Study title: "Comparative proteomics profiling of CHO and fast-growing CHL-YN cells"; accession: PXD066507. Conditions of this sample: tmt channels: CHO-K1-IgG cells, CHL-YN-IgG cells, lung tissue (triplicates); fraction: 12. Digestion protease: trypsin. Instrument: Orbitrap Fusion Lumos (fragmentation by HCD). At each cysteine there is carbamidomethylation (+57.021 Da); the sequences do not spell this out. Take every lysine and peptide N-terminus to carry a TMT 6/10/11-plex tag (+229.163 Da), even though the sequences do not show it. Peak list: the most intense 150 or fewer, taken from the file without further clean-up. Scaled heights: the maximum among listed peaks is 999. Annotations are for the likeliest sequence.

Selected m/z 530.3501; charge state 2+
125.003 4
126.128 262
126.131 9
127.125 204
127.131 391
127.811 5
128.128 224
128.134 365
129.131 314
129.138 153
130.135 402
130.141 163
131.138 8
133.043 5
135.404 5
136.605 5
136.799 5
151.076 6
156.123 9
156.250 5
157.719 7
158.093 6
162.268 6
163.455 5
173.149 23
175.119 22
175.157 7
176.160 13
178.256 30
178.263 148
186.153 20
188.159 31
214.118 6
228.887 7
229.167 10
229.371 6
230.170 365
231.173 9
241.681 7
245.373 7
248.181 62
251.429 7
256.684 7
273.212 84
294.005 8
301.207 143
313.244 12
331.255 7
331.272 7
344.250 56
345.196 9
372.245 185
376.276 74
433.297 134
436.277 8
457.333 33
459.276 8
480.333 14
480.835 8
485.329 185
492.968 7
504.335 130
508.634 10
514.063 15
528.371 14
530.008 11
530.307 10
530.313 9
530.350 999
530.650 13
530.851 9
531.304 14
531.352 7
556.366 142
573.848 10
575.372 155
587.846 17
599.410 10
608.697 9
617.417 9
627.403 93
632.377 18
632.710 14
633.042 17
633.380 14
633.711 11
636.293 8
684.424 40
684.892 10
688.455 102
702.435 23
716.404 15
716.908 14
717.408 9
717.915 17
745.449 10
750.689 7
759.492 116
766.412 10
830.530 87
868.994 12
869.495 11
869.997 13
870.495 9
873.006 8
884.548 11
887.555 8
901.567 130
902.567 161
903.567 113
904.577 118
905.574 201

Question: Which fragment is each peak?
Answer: 530.350: precursor++ | 130.135: tag reporter | 127.131: tag reporter | 128.134: tag reporter | 230.170: tag ion | 129.131: tag reporter | 126.128: tag reporter | 128.128: tag reporter | 127.125: tag reporter | 372.245: b2 | 485.329: b3 | 130.141: tag reporter | 575.372: y4 | 129.138: tag reporter | 301.207: b1 | 556.366: b4 | 433.297: y2 | 504.335: y3 | 759.492: y6 | 688.455: y5 | 627.403: b5 | 273.212: a1 | 376.276: y1 | 344.250: a2 | 684.424: b6 | 457.333: a3 | 528.371: a4 | 599.410: a5 | 530.851: precursor++ M+1 | 231.173: tag ion M+1 | 126.131: tag reporter | 131.138: tag reporter | 531.352: precursor++ M+2

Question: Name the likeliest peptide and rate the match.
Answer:
1. AALAAGK | very strong